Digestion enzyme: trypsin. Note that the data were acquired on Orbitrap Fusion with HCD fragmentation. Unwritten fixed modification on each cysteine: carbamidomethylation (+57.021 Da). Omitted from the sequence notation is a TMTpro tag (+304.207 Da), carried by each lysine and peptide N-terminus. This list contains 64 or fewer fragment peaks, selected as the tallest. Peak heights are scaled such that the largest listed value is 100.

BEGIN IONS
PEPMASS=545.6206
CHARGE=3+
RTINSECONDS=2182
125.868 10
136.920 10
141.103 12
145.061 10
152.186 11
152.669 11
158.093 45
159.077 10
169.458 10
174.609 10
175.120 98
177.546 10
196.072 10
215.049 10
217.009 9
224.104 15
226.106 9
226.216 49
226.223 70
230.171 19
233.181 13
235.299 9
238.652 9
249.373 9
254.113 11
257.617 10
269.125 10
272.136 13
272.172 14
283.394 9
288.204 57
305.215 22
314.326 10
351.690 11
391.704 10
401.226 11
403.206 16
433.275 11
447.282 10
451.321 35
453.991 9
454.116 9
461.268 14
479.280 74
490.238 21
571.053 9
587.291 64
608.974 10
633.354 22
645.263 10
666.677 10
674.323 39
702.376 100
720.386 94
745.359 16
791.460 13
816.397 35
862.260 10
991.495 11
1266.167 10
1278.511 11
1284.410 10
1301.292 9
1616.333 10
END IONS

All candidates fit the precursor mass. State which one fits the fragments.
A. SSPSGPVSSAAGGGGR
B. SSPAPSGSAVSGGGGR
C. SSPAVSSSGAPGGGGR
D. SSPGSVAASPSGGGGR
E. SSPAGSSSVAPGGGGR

D

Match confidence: confident, 99%
Fragment assignments:
145.061 internal-GS
158.093 y1-17
159.077 internal-AS
175.120 y1
272.136 y3-17
305.215 cleaved tag
403.206 y5
461.268 b2-18
479.280 b2
490.238 y6
587.291 y7
633.354 b4
674.323 y8
702.376 b5-18
720.386 b5
745.359 y9
816.397 y10